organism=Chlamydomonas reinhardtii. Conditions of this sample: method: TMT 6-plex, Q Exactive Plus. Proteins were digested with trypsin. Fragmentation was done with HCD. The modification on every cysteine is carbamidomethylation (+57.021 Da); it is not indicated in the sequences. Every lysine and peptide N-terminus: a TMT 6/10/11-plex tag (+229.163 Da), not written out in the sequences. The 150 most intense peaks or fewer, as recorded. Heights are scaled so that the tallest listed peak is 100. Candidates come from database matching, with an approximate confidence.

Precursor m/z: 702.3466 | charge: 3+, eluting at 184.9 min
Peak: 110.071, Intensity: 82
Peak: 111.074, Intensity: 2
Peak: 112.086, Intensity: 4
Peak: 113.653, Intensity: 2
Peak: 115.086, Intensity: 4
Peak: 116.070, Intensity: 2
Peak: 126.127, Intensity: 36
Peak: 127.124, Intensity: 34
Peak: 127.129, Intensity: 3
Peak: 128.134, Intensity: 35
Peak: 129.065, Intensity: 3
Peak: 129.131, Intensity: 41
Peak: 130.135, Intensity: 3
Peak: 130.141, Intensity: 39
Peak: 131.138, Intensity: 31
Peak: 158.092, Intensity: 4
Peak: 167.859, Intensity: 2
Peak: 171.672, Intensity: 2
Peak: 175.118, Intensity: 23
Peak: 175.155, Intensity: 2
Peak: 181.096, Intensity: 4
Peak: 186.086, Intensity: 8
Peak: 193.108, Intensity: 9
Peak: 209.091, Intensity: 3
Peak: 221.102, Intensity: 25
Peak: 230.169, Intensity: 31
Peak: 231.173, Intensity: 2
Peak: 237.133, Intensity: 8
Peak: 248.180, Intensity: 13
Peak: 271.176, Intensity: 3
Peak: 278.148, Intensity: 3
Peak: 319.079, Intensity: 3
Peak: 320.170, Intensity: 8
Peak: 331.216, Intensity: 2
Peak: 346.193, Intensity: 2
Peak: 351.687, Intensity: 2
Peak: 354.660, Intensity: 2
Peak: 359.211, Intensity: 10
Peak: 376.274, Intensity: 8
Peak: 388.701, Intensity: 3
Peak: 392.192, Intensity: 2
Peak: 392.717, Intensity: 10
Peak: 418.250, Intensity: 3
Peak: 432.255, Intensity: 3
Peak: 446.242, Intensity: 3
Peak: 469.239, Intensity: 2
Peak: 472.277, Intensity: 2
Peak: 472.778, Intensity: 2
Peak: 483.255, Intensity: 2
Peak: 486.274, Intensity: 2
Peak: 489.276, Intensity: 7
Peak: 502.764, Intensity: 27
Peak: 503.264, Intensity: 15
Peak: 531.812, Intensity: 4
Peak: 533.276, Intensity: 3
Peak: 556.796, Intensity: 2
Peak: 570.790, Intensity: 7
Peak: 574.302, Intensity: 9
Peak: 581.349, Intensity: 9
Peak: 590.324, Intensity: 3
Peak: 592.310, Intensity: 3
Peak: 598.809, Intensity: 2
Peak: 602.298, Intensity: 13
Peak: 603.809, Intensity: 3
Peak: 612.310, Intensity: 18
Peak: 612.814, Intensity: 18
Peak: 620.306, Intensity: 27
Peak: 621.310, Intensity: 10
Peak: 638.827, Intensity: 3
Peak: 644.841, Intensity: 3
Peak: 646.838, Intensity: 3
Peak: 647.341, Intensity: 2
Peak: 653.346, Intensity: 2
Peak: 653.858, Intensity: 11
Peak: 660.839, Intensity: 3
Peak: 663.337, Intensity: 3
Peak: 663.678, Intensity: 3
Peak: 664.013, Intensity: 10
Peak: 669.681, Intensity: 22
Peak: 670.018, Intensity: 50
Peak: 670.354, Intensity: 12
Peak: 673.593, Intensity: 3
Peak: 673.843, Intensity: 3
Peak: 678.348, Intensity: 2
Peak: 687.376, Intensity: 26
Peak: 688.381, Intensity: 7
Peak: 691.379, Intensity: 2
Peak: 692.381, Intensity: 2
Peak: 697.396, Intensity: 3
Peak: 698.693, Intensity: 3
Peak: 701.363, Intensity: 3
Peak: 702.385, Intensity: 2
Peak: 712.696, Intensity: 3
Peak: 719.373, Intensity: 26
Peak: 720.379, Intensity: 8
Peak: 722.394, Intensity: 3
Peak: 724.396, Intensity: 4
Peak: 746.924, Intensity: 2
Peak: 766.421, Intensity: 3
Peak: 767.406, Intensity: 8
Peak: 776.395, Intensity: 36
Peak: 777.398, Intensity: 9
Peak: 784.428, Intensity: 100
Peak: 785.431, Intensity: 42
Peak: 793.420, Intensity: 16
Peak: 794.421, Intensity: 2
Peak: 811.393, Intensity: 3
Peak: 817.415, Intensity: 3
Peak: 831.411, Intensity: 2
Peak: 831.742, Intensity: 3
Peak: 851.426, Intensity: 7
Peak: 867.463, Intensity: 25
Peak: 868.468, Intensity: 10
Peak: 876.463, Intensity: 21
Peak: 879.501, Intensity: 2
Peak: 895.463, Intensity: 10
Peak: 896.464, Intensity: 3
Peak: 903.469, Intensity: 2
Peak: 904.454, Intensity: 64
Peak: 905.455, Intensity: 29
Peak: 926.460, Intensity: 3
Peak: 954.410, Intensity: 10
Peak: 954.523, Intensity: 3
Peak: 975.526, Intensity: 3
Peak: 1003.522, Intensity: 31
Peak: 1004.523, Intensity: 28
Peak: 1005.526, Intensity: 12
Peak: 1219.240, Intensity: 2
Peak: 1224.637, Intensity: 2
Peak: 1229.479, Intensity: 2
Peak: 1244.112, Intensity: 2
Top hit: ESSSVGQVHT[+79.9663]PPTGGSLR
Reliability: 0.99
Modified residues: phosphorylation on T10; Molecular formula: C82[13C]4H143N25[15N]O33P; Calculated monoisotopic mass: 2104.0153 Da; Precursor error: +1.3 ppm; Matched intensity: 80%; Cleavages seen: 15 of 17; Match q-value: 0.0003; Taxon: Chlamydomonas reinhardtii; Stretches of unproven order: G15-L17
Fragment annotation: 175.12 y1, 432.26 y4, 489.28 y5, 590.32 y6, 687.38 y7, 784.43 y8, 392.72 y8++, 359.21 b1, 446.24 b2, 533.28 b3, 620.31 b4, 719.37 b5, 776.40 b6, 904.45 b7, 1003.52 b8, 570.79 b9++, 158.09 y1-NH3, 271.18 y2-NH3, 766.42 y8-H2O, 767.41 y8-NH3, 867.46 y9-H3PO4, 502.76 y10-H3PO4++, 644.84 y13-H3PO4++, 602.30 b4-H2O, 612.31 b10-H3PO4++, 660.84 b11-H3PO4++, 331.22 a1, 418.25 a2, 592.31 a4, 691.38 a5, 876.46 a7, 975.53 a8, 669.68 prec-H3PO4+++, 186.09 internal GQ, 237.13 internal VH, 319.08 internal HT[+79.9663], 110.07 imm H, 112.09 imm R-NH3, 230.17 cleaved tag, 126.13 tag reporter, 127.12 tag reporter, 127.13 tag reporter, 128.13 tag reporter, 129.13 tag reporter, 130.14 tag reporter, 130.14 tag reporter, 131.14 tag reporter, 111.07 imm H iso1, 231.17 cleaved tag iso1, 503.26 y10-H3PO4++ iso1, 612.81 b10-H3PO4++ iso1, 621.31 b4 iso1, 670.02 prec-H3PO4+++ iso1, 670.35 prec-H3PO4+++ iso2, 688.38 y7 iso1, 692.38 a5 iso1, 720.38 b5 iso1, 777.40 b6 iso1, 785.43 y8 iso1, 868.47 y9-H3PO4 iso1, 905.46 b7 iso1, 1004.52 b8 iso1, 1005.53 b8 iso2